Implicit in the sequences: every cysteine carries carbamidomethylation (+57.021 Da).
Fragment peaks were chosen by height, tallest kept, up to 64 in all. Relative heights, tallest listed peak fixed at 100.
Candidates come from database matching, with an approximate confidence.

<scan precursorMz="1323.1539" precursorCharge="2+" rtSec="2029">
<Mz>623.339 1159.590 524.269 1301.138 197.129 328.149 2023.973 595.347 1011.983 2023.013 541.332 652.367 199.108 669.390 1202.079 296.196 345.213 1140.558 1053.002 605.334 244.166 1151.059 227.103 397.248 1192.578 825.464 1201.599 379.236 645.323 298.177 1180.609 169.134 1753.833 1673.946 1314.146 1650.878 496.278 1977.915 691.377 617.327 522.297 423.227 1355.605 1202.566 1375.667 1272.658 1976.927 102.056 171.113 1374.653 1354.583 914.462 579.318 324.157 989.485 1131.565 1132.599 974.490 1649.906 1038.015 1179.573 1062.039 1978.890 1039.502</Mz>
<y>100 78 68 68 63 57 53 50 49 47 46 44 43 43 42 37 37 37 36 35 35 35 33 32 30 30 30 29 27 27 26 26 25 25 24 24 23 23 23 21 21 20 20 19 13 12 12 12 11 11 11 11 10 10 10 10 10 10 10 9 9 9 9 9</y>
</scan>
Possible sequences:
1) TPEPVVPTAPEPHPTTSTDQPVTPK + a sodium ion in place of a proton (+21.982 Da) (site open) | 90%
Protein match: Mediator of DNA damage checkpoint protein 1 (MDC1, Q14676)
Residues: 1608-1632
Species: Homo sapiens
Observed mass: 2644.293 Da
Fragment ions:
immonium E: 102.056
int PV-CO: 169.134
a2: 171.113
int PV: 197.129
b2: 199.108
int PE: 227.103
y2: 244.166
int PVV: 296.196
int VPT: 298.177
int PEP: 324.157
b3: 328.149
y3: 345.213
int PEPV: 423.227
a5: 496.278
b5: 524.269
y5: 541.332
a6: 595.347
b6-H2O: 605.334
b6: 623.339
y6-NH3: 652.367
y6: 669.390
y19^2: 1011.983
b20^2: 1053.002
b11: 1140.558
b22^2: 1151.059
y22^2: 1159.590
b23-H2O^2: 1192.578
b23^2: 1201.599
y24^2: 1272.658
prec-H2O^2: 1314.146
b13: 1374.653
b13 isotope: 1375.667
y16: 1753.833
b19: 1976.927
b19 isotope: 1977.915
y19: 2023.013

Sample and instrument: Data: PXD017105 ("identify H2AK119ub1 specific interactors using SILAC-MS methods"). Sample source (organism): Homo sapiens. Digestion protease: trypsin. The mass spectrometer used was Q Exactive, with HCD as the fragmentation method.